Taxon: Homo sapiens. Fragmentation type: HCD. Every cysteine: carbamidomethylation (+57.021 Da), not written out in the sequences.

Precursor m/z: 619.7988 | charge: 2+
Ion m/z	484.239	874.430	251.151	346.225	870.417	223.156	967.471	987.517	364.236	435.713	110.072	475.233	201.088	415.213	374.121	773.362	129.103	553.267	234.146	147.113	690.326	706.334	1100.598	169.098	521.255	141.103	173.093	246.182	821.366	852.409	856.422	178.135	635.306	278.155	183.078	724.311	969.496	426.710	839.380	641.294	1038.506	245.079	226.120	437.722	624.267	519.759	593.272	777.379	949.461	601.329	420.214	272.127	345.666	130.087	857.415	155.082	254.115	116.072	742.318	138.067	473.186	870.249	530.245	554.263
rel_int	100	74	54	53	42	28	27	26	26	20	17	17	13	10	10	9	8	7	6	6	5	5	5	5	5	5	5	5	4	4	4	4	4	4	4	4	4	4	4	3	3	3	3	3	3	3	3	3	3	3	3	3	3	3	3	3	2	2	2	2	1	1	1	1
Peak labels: y1 = 147.113, y2 = 278.155, y3 = 415.213, y4 = 530.245, y7 = 773.362, y8 = 870.417, y8++ = 435.713, y9 = 967.471, y9++ = 484.239, y10 = 1038.506, y10++ = 519.759, b2 = 201.088, b3 = 272.127, y1-H2O = 129.103, y1-NH3 = 130.087, y8-H2O = 852.409, y8-H2O++ = 426.710, y9-H2O = 949.461, y9-H2O++ = 475.233, b2-H2O = 183.078, b3-H2O = 254.115, a2 = 173.093, internal AP-CO = 141.103, internal PG = 155.082, internal AP = 169.098, internal PPGSVD = 553.267, internal PGSVDH = 593.272, H immonium = 110.072
Call: EAAPPGSVDHMK 99%
Mods: none
Calculated mass: 1237.5761 Da
Bonds covered: 8 of 11
Source protein: Cingulin (CGN, Q9P2M7)
Taxon: Homo sapiens
Precursor neutral mass: 1237.583 Da
Residues the ladder does not order: E1-A2, G6-V8